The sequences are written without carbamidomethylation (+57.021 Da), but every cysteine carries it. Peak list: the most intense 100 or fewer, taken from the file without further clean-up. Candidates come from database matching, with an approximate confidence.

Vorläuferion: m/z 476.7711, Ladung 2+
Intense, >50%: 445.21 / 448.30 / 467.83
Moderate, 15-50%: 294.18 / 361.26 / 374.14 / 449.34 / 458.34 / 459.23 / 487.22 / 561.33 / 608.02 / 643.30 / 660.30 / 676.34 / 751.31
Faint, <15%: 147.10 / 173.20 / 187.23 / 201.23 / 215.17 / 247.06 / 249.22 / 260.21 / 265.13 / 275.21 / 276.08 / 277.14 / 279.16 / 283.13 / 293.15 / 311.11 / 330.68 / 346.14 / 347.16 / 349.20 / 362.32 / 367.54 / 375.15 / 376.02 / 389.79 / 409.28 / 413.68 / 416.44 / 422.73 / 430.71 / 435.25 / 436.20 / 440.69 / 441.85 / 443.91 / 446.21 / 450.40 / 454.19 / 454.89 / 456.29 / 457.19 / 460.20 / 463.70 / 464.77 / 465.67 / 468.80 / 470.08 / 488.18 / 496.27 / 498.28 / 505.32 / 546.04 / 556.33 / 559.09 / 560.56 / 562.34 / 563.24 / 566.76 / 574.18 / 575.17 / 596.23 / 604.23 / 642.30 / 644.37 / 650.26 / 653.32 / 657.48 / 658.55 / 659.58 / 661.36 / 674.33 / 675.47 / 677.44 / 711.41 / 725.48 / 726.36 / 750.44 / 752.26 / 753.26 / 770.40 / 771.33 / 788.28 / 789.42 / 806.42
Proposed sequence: EYVLSTLK (very strong, 99%)
PTMs: none | Elemental formula: C44H73N9O14 | Precursor mass error: -0.1 ppm | Bonds covered: 6 of 7 | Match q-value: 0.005 | From protein: Citrate synthase (KP509_34G074100, A0A8T2QLN8) | Residues: 331-338 | Residues the ladder does not order: E1-Y2
Peak labels:
- y1, 147.10
- y2, 260.21
- a2, 265.13
- b2, 293.15
- y3, 361.26
- y3 13C, 362.32
- b3-18, 374.14
- b3-18 13C, 375.15
- y4, 448.30
- y4 13C, 449.34
- parent-18^2, 467.83
- b4-18, 487.22
- b4-18 13C, 488.18
- b4, 505.32
- y5, 561.33
- y5 13C, 562.34
- b5-18, 574.18
- b5-18 13C, 575.17
- y6, 660.30
- y6 13C, 661.36

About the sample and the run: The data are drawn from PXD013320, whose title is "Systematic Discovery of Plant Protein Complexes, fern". Derived from Ceratopteris richardii. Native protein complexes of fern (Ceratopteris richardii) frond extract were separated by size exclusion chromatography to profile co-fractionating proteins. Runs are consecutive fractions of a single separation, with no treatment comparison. Sample conditions: run type: fraction series; material: frond extract; extract: native extract, size exclusion chromatography. Digestion: trypsin. Measurements were performed with Orbitrap Fusion as the instrument. The fragment scans are low resolution (about ±0.5 m/z).